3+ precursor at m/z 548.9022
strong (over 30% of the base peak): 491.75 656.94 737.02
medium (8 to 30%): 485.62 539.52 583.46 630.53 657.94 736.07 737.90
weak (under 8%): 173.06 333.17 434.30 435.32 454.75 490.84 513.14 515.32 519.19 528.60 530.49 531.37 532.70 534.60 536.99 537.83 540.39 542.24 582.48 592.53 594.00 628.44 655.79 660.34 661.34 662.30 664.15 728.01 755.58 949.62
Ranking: {"TAC(cam)FTRPTC(cam)GAC(cam)SR": 0.90}
Formula: C64H105N23O22S3
Calculated monoisotopic mass: 1643.6967 Da
Mass error: -7.2 ppm
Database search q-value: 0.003
From protein: Uncharacterized protein (CHLRE_09g396800v5, A0A2K3DD56)
Neutral mass: 1643.685 Da
Residues whose order the peaks leave open: T1-A2, P7-S13
Marked peaks: y12^3 491.75; y12^2 737.02; y11^2 656.94; y10^2 583.46; b9-H2O^2 539.52; b13^2 736.07; y12-H2O^3 485.62; y9^2 532.70; y8^2 454.75; b3 333.17; b2 173.06

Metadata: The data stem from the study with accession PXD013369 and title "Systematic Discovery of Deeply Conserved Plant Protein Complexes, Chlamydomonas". This one is from Chlamydomonas reinhardtii. Conditions of this sample: run type: fraction series; strain: UTEX 2337 (cell wall-less); material: whole cells; extract: nuclear extract (CelLytic PN kit); method: size exclusion fractionation (BioSep-SEC-s4000), Orbitrap Fusion; fraction: 34. Digest: trypsin. The fragment scans are low resolution (about ±0.5 m/z).